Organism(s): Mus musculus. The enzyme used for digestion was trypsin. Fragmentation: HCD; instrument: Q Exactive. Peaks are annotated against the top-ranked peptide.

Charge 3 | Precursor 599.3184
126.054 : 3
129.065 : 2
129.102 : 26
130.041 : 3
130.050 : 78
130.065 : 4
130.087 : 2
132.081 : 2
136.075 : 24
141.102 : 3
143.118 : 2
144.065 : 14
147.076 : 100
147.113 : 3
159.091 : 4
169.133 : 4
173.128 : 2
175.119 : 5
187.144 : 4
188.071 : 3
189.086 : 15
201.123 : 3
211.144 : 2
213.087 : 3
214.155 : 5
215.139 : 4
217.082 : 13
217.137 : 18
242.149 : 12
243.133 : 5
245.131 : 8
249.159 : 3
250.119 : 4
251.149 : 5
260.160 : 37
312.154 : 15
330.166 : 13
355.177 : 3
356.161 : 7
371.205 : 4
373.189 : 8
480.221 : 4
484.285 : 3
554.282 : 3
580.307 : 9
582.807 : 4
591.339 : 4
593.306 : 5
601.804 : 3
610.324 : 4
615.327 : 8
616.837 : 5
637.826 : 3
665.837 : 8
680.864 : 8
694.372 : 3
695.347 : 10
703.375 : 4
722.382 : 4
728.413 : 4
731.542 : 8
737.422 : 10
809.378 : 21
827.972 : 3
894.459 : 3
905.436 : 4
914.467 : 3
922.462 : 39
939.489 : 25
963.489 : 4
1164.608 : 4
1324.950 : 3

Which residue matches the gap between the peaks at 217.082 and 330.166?
Spacing 113.084 -> leucine or isoleucine (L/I), residue mass 113.084.

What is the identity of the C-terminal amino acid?
Residue: glutamine (Q).

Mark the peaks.
y1 (147.076), y2 (260.160), b2 (217.082), b3 (330.166), b5 (580.307), b7 (809.378), b8 (922.462), b9 (1164.608), b9^2+ (582.807), b11^2+ (703.375), y1-18 (129.065), y1-17 (130.050), y2-18 (242.149), y2-17 (243.133), y3-18 (373.189), b3-18 (312.154), b8-17 (905.436), b10-18^2+ (637.826), b11-18^2+ (694.372), a2 (189.086), TI-28 internal (187.144), TI internal (215.139), LM-28 internal (217.137), LM internal (245.131), LH internal (251.149), K[GG]Q internal (371.205), LHDN internal (480.221), LK[GG]Q internal (484.285), K[GG]QLM internal (615.327)

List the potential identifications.
DTILHDNLK[GG]QLMLQ
Certainty: 0.99

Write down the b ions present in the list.
b2, b3, b5, b7, b8, b9 and b11.